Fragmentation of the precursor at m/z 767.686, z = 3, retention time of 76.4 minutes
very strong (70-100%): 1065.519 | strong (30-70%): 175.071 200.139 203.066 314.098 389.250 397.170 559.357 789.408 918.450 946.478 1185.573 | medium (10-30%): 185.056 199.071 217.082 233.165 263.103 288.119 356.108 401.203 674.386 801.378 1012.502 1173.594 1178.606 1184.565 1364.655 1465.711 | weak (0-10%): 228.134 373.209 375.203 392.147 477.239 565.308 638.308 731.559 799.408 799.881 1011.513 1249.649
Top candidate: DSEEDFLTDAIFEDDGIK(+114.04)K
Certainty: 95%
Modifications: a diglycine remnant of ubiquitin on K18 | Matched intensity: 62% | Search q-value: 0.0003 | From protein: Caspase-1 (Casp1, P29452) | Protein positions: 300-318
Labelled peaks: {"175.071": "a2", "185.056": "b2-H2O", "199.071": "int(SE-H2O)", "203.066": "b2", "217.082": "int(SE)", "263.103": "int(DF)", "288.119": "int(TDA)", "314.098": "b3-H2O", "389.250": "y2", "392.147": "int(EDF)", "401.203": "int(LTDA)", "559.357": "y4", "674.386": "y5", "789.408": "y6", "918.450": "y7", "1065.519": "y8", "1178.606": "y9", "1249.649": "y10", "1364.655": "y11", "1465.711": "y12"}

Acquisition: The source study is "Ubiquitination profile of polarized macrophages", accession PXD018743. Taxonomy: Mus musculus. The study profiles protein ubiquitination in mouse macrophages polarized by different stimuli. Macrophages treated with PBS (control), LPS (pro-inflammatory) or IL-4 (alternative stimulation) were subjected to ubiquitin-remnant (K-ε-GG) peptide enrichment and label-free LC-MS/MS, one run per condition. Experimental condition: material: macrophages; treatment: vehicle (PBS); extract: K-ε-GG ubiquitin remnant peptide enrichment. Enzyme: trypsin. Data were collected with HCD fragmentation on Q Exactive.